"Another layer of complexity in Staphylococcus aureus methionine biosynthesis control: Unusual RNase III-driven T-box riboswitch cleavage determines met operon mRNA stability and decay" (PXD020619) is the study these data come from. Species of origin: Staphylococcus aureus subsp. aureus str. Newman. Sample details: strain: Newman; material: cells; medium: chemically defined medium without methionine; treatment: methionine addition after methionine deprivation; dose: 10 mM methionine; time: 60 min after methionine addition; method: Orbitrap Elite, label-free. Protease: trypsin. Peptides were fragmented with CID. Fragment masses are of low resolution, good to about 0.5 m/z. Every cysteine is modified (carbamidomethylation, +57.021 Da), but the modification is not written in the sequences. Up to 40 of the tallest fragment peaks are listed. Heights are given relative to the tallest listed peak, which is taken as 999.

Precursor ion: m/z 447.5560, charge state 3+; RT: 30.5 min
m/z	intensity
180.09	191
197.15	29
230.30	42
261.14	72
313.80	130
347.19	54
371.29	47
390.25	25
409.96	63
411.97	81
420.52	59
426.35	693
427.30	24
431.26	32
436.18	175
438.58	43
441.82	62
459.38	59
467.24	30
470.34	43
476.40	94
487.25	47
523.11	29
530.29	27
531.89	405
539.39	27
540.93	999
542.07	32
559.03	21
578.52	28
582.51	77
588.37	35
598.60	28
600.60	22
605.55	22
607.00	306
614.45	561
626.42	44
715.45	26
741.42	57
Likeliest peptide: LM[+15.9949]EESFEGVKR
How sure: 0.99
Alternatives: none found
Calculated monoisotopic mass: 1339.6442 Da
Error: +1.5 ppm
Intensity explained: 49%
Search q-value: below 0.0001
Protein match: Type II NADH:quinone oxidoreductase (SAV0941, Q99VE0)
Location: 270-280
Organism: Staphylococcus aureus
Neutral mass: 1339.646 Da
Ions assigned:
180.09	191	n/a
197.15	29	n/a
230.30	42	n/a
261.14	72	b2
313.80	130	n/a
347.19	54	n/a
371.29	47	n/a
390.25	25	b3
409.96	63	n/a
411.97	81	y7^2
420.52	59	n/a
426.35	693	n/a
427.30	24	n/a
431.26	32	n/a
436.18	175	n/a
438.58	43	n/a
441.82	62	n/a
459.38	59	y4
467.24	30	n/a
470.34	43	b8^2
476.40	94	y8^2
487.25	47	n/a
523.11	29	n/a
530.29	27	n/a
531.89	405	y9-H2O^2
539.39	27	n/a
540.93	999	y9^2
542.07	32	n/a
559.03	21	n/a
578.52	28	n/a
582.51	77	n/a
588.37	35	y5
598.60	28	n/a
600.60	22	n/a
605.55	22	n/a
607.00	306	n/a
614.45	561	y10^2
626.42	44	n/a
715.45	26	n/a
741.42	57	n/a